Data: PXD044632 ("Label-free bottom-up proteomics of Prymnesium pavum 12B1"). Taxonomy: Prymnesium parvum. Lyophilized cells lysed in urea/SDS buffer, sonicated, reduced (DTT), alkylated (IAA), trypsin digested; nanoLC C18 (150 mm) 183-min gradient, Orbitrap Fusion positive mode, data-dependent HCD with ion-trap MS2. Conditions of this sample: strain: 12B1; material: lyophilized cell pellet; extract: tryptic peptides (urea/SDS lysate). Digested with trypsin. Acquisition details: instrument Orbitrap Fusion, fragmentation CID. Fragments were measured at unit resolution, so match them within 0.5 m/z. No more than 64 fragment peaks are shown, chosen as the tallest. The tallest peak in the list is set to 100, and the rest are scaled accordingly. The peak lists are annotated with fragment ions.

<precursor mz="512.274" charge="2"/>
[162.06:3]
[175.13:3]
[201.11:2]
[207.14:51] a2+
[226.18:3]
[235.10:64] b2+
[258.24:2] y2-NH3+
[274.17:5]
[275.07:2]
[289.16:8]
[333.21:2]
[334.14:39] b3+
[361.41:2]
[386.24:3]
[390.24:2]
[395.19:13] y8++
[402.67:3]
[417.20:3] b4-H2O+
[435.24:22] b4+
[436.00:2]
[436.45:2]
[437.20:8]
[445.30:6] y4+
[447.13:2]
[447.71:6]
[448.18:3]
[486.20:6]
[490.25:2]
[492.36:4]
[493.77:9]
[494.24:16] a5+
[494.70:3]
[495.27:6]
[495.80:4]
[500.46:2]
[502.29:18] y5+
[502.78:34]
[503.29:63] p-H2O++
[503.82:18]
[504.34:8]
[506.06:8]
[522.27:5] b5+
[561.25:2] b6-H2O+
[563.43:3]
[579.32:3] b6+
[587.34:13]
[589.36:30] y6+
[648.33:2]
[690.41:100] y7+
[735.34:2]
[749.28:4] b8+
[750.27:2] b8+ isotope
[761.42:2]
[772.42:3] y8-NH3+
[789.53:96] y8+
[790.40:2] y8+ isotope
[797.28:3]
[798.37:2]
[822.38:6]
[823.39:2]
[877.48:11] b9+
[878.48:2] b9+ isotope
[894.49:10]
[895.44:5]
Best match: SFVTSGGLQK, 99%
Modified residues: none | Monoisotopic mass: 1022.5397 Da | Share of listed intensity explained: 72% | Bonds covered: 7 of 9 | Source protein: Sperm-associated antigen 6 (AB1Y20_022743, A0AB34JKE8) | Position in protein: 447-456 | Precursor neutral mass: 1022.533 Da | Order not fixed by the main ion series: S1-F2, G7-L8